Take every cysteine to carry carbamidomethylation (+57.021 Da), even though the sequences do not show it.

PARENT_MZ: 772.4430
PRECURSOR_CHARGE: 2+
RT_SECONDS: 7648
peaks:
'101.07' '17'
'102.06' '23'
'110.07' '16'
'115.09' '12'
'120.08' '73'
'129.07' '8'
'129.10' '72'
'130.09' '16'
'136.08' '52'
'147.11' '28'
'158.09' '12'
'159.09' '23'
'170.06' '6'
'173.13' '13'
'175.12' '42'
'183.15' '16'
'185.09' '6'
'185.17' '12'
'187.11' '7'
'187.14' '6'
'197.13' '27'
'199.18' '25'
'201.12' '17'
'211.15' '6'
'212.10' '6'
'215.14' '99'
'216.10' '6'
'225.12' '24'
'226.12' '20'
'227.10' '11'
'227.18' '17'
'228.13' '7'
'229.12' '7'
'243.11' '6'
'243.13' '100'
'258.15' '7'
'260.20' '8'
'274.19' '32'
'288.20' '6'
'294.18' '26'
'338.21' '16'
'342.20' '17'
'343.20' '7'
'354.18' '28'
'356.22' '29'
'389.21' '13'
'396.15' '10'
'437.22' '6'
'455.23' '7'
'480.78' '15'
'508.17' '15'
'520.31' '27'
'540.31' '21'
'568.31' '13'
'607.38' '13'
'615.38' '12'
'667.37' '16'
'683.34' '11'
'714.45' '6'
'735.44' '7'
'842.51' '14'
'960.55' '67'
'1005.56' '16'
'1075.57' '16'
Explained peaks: 147.11 (y1 +K); 294.18 (y2 +F); 607.38 (y5 +TLV); 735.44 (y6 +Q); 960.55 (y8 +PQ); 480.78 (y8^2+); 1075.57 (y9 +D); 243.13 (b2 +EL); 356.22 (b3 +L); 129.10 (y1-H2O); 130.09 (y1-NH3); 225.12 (b2-H2O); 338.21 (b3-H2O); 102.06 (a1); 215.14 (a2); 199.18 (internal-LL-CO); 201.12 (internal-LD-CO); 226.12 (internal-PQ); 227.18 (internal-LL); 229.12 (internal-LD); 342.20 (internal-LLD); 343.20 (internal-QTL); 354.18 (internal-PQQ); 455.23 (internal-PQQT); 568.31 (internal-PQQTL); 667.37 (internal-PQQTLV); 101.07 (Imm-Q); 120.08 (Imm-F)
Best hit: ELLLDPQQTLVFK
Est. probability: 99%
Monoisotopic mass: 1542.8657 Da
Matched intensity: 62%
Cleavages seen: 8 of 12
From protein: C2 domain-containing protein 3 (C2CD3, Q4AC94)
Residues: 1701-1713
Species: Homo sapiens

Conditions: Sample from Homo sapiens. Recorded for this sample: material: purified centrosomes; extract: centrosome fraction; method: nanoLC-MS/MS, Q Exactive. Enzymatic digestion was performed using trypsin. How were the ions fragmented? By HCD.